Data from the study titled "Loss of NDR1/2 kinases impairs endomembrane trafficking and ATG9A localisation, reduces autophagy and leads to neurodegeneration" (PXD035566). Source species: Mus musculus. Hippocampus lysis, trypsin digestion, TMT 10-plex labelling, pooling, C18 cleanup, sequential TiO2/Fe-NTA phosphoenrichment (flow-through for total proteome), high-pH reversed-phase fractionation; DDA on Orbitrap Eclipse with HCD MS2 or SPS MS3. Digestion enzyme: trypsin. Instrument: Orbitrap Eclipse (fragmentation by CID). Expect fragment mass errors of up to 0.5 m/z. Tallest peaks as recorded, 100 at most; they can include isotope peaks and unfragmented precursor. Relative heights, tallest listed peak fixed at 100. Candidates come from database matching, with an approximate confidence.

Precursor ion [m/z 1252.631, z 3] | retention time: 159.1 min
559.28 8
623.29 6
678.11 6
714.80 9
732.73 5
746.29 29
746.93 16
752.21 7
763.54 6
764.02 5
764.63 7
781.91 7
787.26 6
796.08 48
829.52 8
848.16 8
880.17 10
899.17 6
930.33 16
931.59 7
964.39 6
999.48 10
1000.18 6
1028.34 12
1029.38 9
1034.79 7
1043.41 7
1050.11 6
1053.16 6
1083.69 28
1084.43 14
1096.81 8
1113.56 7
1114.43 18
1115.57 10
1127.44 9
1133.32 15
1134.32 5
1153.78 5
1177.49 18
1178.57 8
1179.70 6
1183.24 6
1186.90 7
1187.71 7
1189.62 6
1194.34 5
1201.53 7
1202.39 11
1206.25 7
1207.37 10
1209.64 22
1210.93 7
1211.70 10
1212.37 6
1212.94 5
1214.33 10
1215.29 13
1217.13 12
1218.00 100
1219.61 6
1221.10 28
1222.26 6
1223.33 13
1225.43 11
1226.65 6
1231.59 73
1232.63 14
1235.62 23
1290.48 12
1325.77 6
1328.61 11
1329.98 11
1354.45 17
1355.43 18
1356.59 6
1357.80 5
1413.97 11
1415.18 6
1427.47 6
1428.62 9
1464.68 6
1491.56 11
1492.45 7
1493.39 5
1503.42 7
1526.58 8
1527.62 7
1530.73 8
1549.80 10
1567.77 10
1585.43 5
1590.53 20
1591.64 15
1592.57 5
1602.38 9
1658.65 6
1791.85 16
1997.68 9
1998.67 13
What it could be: {"(+229.16)-M(+15.99)MDEFEVNIHVPAPELQSDTIAITGLAANLDR": 0.55, "(+229.16)-MM(+15.99)DEFEVNIHVPAPELQSDTIAITGLAANLDR": 0.45}
Positional isomers that this scan does not fully resolve.
From protein: Vigilin (Hdlbp, Q8VDJ3)
Position in protein: 998-1029
Species: Mus musculus
What each peak is (top candidate): 746.29 [b10²⁺], 752.21 [b4], 796.08 [b11²⁺], 899.17 [b5], 930.33 [y9], 999.48 [y19²⁺], 1028.34 [b6], 1029.38 [b6 M+1], 1043.41 [y10], 1083.69 [y21²⁺ or y30³⁺], 1113.56 [b17²⁺], 1114.43 [y11], 1115.57 [y11 M+1], 1127.44 [b7 or y31³⁺], 1133.32 [y22²⁺], 1201.53 [y23²⁺], 1209.64 [y12-H2O], 1214.33 [b19²⁺], 1223.33 [b8-H2O], 1328.61 [y13], 1354.45 [b9], 1413.97 [b23²⁺], 1491.56 [b10], 1492.45 [b10 M+1], 1530.73 [y15], 1567.77 [y29²⁺], 1590.53 [b11], 1591.64 [b11 M+1], 1658.65 [y16], 1791.85 [b31²⁺]